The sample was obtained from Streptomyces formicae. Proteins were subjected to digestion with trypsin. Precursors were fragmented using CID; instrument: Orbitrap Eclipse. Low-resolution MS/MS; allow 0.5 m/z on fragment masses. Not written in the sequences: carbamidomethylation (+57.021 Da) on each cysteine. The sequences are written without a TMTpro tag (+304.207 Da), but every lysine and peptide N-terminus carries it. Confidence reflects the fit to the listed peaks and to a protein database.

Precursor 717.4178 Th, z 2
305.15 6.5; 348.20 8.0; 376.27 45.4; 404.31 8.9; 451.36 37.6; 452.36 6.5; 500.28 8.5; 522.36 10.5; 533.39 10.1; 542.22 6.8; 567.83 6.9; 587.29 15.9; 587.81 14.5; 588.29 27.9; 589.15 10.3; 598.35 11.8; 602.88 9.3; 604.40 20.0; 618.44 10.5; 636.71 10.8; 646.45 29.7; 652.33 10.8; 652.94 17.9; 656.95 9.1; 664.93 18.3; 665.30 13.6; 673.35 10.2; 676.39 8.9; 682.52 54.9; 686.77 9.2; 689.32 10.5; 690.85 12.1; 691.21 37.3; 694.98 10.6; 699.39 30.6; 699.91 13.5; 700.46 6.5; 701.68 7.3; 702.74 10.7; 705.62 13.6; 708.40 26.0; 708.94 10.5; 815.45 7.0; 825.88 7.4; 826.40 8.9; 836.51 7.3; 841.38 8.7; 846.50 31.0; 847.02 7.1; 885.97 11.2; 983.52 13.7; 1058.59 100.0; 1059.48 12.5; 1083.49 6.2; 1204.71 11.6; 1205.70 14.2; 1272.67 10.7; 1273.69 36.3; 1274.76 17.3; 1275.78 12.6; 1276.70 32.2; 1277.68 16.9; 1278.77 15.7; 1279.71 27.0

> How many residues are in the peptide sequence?
7 amino acid residues.

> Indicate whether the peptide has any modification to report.
No modifications to list.

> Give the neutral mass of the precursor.
1432.821 Da, obtained as 2 × (m/z − 1.00728).

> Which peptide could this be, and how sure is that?
#1 APDFTFK - 98%

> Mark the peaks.
451.36 y1+ +K, 598.35 y2+ +F, 699.39 y3+ +T, 846.50 y4+ +F, 1058.59 y6+ +PD, 376.27 b1+ +A, 588.29 b3+ +PD, 836.51 b5+ +FT, 983.52 b6+ +F, 348.20 a1+, 708.40 precursor-H2O++, 452.36 y1+ 13C, 589.15 b3+ 13C, 1059.48 y6+ 13C

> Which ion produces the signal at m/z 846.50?
The annotation at m/z 846.50 is y4+, which stands for the last 4 residues (FTFK), charge 1+.

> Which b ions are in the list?
b1, b3, b5 and b6.

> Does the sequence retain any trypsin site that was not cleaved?
No, none.